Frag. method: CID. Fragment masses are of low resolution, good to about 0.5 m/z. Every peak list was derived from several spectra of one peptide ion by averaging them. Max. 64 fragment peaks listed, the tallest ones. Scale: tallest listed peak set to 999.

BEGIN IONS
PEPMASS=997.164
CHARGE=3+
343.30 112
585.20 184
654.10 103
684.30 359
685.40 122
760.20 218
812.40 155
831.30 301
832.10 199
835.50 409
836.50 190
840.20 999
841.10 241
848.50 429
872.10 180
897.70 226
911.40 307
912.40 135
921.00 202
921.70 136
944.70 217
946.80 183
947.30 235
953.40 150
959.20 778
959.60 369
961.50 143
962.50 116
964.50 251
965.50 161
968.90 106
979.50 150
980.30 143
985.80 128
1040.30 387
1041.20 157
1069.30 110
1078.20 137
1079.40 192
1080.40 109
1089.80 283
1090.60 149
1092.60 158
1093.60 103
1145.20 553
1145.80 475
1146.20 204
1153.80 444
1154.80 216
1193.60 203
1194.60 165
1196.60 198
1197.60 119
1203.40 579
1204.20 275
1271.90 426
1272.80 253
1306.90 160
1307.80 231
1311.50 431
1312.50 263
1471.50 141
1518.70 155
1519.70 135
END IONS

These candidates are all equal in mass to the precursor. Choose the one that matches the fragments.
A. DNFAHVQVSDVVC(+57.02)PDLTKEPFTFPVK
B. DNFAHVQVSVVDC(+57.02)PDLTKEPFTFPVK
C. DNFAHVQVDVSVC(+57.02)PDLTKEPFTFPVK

B; DNFAHVQVSVVDC(+57.02)PDLTKEPFTFPVK.

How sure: 0.99
Matched peaks: 840.20 -> y(14)^2+; 959.20 -> y(25)^3+; 1203.40 -> y(21)^2+; 1153.80 -> y(20)^2+; 1311.50 -> b(12); 848.50 -> y(22)^3+; 1271.90 -> y(22)^2+; 835.50 -> y(7); 1040.30 -> y(18)^2+; 684.30 -> b(6); 911.40 -> b(8); 1089.80 -> y(19)^2+; 1312.50 -> b(12) isotope; 964.50 -> y(8); 947.30 -> y(16)^2+; 897.70 -> y(15)^2+; 760.20 -> y(13)^2+; 1193.60 -> y(10); 921.00 -> y(24)^3+; 1196.60 -> b(11); 836.50 -> y(7) isotope; 585.20 -> b(5); 872.10 -> y(23)^3+; 1194.60 -> y(10) isotope; 965.50 -> y(8) isotope; 1092.60 -> y(9); 812.40 -> b(7); 1518.70 -> y(13); 1078.20 -> b(19)^2+; 912.40 -> b(8) isotope; 1519.70 -> y(13) isotope; 685.40 -> b(6) isotope; 1197.60 -> b(11) isotope; 343.30 -> y(3); 1093.60 -> y(9) isotope; 654.10 -> y(11)^2+